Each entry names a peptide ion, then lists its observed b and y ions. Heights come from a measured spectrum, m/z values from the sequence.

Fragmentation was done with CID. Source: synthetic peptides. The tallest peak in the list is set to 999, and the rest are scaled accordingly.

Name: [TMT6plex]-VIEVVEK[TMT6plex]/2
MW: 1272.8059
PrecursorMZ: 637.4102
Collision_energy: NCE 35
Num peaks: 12
329.2386 799 b1
376.2757 599 y1
442.3227 450 b2
505.3183 500 y2
571.3653 849 b3
604.3867 669 y3
670.4337 529 b4
703.4551 629 y4
769.5021 360 b5
832.4977 619 y5
898.5447 360 b6
945.5818 999 y6

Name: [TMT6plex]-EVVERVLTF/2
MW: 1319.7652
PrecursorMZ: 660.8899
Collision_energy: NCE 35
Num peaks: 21
267.1339 170 y2
359.2128 539 b1
380.2180 10 y3
421.7503 819 b5^2
432.2529 10 y7^2
458.2812 450 b2
471.2845 270 b6^2
479.2864 10 y4
481.7871 10 y8^2
527.8265 649 b7^2
557.3496 749 b3
578.3504 999 b8^2
635.3875 559 y5
686.3922 619 b4
764.4301 180 y6
842.4933 50 b5
863.4985 440 y7
941.5618 50 b6
962.5670 739 y8
1054.6458 130 b7
1155.6935 20 b8

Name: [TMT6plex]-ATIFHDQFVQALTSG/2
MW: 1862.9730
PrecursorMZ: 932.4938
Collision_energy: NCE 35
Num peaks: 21
448.2402 10 y5
515.3391 30 b3
521.7796 80 b7^2
576.2988 20 y6
595.3138 200 b8^2
644.8480 250 b9^2
662.4075 50 b4
708.8773 619 b10^2
744.3959 999 b11^2
799.4664 50 b5
800.9379 629 b12^2
851.4617 200 b13^2
894.9777 70 b14^2
914.4933 130 b6
1042.5519 50 b7
1189.6204 70 b8
1202.5801 20 y11
1288.6887 160 b9
1349.6484 10 y12
1416.7473 40 b10
1487.7844 20 b11

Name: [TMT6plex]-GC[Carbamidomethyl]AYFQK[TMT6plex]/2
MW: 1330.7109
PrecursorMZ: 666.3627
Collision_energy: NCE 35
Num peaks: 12
287.1917 170 b1
376.2757 589 y1
447.2223 529 b2
504.3343 609 y2
518.2595 549 b3
651.4027 999 y3
681.3228 829 b4
814.4661 919 y4
828.3912 619 b5
885.5032 599 y5
956.4498 759 b6
1045.5338 340 y6

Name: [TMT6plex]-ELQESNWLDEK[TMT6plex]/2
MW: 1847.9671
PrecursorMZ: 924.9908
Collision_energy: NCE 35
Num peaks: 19
359.2128 190 b1
376.2757 180 y1
472.2969 150 b2
505.3183 859 y2
600.3555 220 b3
620.3453 220 y3
729.3980 370 b4
733.4293 210 y4
816.4301 150 b5
930.4730 120 b6
1033.5516 150 y6
1116.5522 220 b7
1120.5836 380 y7
1229.6364 200 b8
1249.6262 210 y8
1344.6633 999 b9
1377.6848 140 y9
1473.7059 180 b10
1490.7688 200 y10

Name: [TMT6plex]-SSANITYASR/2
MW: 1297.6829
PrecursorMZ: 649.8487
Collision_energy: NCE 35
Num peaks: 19
262.1510 50 y2
299.1532 20 y5^2
317.2022 310 b1
333.1881 70 y3
404.2343 190 b2
475.2714 270 b3
491.7513 20 y9^2
496.2514 210 y4
589.3143 859 b4
597.2991 340 y5
702.3984 699 b5
710.3832 230 y6
803.4460 999 b6
824.4261 370 y7
895.4632 430 y8
966.5094 500 b7
982.4952 899 y9
1037.5465 699 b8
1124.5785 549 b9

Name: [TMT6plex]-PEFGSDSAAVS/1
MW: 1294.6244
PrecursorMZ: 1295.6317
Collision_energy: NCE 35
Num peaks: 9
456.2656 80 b2
603.3340 80 b3
660.3555 60 b4
747.3875 60 b5
862.4144 789 b6
949.4465 160 b7
1020.4836 310 b8
1091.5206 799 b9
1190.5891 999 b10

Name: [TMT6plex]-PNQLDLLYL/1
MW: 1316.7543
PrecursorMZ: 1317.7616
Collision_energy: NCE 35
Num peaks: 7
441.2659 20 b2
569.3245 80 b3
682.4086 90 b4
797.4355 779 b5
910.5195 539 b6
1023.6036 999 b7
1186.6670 719 b8

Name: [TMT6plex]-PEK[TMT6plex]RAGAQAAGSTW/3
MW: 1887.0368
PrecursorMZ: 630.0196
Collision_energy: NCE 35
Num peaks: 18
205.0972 90 y1
306.1448 110 y2
450.1983 10 y4
456.2656 110 b2
485.3159 30 b4^2
521.2354 30 y5
549.3452 70 b6^2
584.8638 30 b7^2
592.2725 10 y6
648.8931 150 b8^2
684.4116 130 b9^2
716.8965 120 y12^2
720.3311 420 y7
748.4409 569 b11^2
791.9569 500 b12^2
813.5234 10 b3
842.4808 999 b13^2
848.3897 20 y9

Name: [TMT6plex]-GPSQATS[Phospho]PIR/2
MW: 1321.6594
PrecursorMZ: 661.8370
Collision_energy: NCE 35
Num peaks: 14
287.1917 70 b1
288.2030 20 y2
385.2558 999 y3
471.2765 40 b3
552.2542 50 y4
599.3350 140 b4
653.3018 559 y5
670.3721 80 b5
724.3389 50 y6
771.4199 80 b6
938.4182 40 b7
939.4296 30 y8
1036.4823 40 y9
1148.5551 150 b9